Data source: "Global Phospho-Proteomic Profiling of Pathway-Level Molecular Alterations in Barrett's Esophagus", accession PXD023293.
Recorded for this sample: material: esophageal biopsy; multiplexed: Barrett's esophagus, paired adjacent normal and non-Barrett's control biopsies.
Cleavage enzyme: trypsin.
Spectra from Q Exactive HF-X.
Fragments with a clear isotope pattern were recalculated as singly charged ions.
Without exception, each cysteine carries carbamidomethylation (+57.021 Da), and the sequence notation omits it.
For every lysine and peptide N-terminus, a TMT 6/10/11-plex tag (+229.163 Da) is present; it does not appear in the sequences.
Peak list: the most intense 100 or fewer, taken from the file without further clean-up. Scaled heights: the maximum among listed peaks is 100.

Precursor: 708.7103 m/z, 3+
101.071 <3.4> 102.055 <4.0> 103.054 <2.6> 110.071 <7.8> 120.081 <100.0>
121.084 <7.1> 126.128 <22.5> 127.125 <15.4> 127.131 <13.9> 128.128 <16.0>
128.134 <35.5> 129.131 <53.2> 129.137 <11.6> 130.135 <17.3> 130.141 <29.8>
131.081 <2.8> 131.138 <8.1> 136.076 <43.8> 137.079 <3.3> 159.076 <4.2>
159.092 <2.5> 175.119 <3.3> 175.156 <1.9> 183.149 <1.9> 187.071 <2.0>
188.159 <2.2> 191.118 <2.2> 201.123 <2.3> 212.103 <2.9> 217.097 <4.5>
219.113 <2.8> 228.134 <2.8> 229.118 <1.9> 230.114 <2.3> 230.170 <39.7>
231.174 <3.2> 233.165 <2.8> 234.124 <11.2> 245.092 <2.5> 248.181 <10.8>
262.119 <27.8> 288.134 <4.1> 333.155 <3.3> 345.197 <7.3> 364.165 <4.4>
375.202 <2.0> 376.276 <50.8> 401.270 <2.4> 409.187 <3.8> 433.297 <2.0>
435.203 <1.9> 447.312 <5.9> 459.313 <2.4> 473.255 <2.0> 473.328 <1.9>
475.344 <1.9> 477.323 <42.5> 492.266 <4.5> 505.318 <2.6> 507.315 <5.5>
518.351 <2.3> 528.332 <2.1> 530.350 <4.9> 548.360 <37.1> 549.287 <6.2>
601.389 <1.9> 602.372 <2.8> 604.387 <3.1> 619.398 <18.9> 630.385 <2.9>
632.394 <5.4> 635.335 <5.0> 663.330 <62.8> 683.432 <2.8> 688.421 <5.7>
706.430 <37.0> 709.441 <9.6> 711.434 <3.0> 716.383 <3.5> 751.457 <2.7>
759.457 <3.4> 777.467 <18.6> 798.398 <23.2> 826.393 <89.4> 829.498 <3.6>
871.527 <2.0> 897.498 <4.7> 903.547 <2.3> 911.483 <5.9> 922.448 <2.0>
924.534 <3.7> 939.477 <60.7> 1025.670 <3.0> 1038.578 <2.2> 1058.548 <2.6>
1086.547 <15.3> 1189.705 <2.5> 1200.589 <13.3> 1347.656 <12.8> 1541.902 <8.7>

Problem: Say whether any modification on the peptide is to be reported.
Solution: Modifications to report: none.

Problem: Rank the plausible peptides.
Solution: DFGNYLFNFASAATK (prob. 0.99)

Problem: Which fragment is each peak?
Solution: 120.081 immonium F | 121.084 immonium F 13C | 126.128 tag reporter | 127.125 tag reporter | 127.131 tag reporter | 128.128 tag reporter | 128.134 tag reporter | 129.131 tag reporter | 129.137 tag reporter | 130.135 tag reporter | 130.141 tag reporter | 131.081 AS-CO internal | 131.138 tag reporter | 136.076 immonium Y | 137.079 immonium Y 13C | 159.076 AS internal | 191.118 FA-CO internal | 212.103 ASA-H2O internal | 219.113 FA internal | 230.114 ASA internal | 230.170 cleaved tag | 231.174 cleaved tag 13C | 234.124 FN-CO internal | 262.119 FN internal | 333.155 NFA internal | 345.197 b_1 | 375.202 LFN internal | 376.276 y_1 | 409.187 FNF internal | 459.313 y_2-H2O | 477.323 y_2 | 492.266 b_2 | 530.350 y_3-H2O | 548.360 y_3 | 549.287 b_3 | 601.389 y_4-H2O | 602.372 y_4-NH3 | 619.398 y_4 | 635.335 a_4 | 663.330 b_4 | 688.421 y_5-H2O | 706.430 y_5 | 759.457 y_6-H2O | 777.467 y_6 | 798.398 a_5 | 826.393 b_5 | 911.483 a_6 | 922.448 b_6-NH3 | 924.534 y_7 | 939.477 b_6 | 1038.578 y_8 | 1058.548 a_7 | 1086.547 b_7 | 1200.589 b_8 | 1347.656 b_9

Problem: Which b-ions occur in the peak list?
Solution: b1, b2, b3, b4, b5, b6, b7, b8 and b9.

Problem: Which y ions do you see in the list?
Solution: y1, y2, y3, y4, y5, y6, y7 and y8.